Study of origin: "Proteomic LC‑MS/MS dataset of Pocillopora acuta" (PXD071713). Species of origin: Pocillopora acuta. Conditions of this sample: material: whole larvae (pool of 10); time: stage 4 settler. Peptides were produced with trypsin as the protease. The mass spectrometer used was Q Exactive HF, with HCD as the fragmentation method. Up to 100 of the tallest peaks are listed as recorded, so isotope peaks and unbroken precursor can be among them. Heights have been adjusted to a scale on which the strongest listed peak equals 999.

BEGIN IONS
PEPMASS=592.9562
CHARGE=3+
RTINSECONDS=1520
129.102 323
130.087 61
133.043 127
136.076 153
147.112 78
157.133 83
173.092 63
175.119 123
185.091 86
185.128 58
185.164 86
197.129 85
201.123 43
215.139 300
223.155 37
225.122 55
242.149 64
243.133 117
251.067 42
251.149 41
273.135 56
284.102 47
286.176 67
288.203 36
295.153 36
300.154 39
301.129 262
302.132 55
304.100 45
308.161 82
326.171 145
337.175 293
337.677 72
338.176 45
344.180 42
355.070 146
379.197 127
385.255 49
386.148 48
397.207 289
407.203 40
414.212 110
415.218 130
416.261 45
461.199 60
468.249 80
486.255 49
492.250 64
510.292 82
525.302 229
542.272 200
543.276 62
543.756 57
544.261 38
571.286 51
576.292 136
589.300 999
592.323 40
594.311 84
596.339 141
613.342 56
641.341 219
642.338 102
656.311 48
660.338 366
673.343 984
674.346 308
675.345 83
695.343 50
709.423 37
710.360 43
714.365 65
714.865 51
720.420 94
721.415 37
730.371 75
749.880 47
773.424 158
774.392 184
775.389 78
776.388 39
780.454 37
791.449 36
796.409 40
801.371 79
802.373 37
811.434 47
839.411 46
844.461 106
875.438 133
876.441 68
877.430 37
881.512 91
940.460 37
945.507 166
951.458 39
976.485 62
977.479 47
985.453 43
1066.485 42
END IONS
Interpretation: YHIQVC(+57.02)TTTPC(+57.02)QLR
Estimated probability: 99%
Mass error: +1.2 ppm | Matched intensity: 41% | Bond coverage: 12 of 13 | Order taken from the database: Y1-H2
What each peak is: immonium C(cam) at 133.043; immonium Y at 136.076; y1 at 175.119; a2 at 273.135; y2 at 288.203; internal TTP at 300.154; b2 at 301.129; b2 isotope at 302.132; y5^2 at 337.175; y5^2 isotope at 337.677; y5^2 2nd isotope at 338.176; internal PC(+57.02)Q at 386.148; b3 at 414.212; y3 at 416.261; b4 at 542.272; b4 isotope at 543.276; b9-18^2 at 543.756; b9-18^2 isotope at 544.261; y4 at 576.292; a5 at 613.342; b5 at 641.341; b5 isotope at 642.338; y5-17 at 656.311; y5 at 673.343; y5 isotope at 674.346; y5 2nd isotope at 675.345; y6 at 774.392; y6 isotope at 775.389; y6 2nd isotope at 776.388; b6 at 801.371; b6 isotope at 802.373; y7 at 875.438; y7 isotope at 876.441; y8 at 976.485; b8-18 at 985.453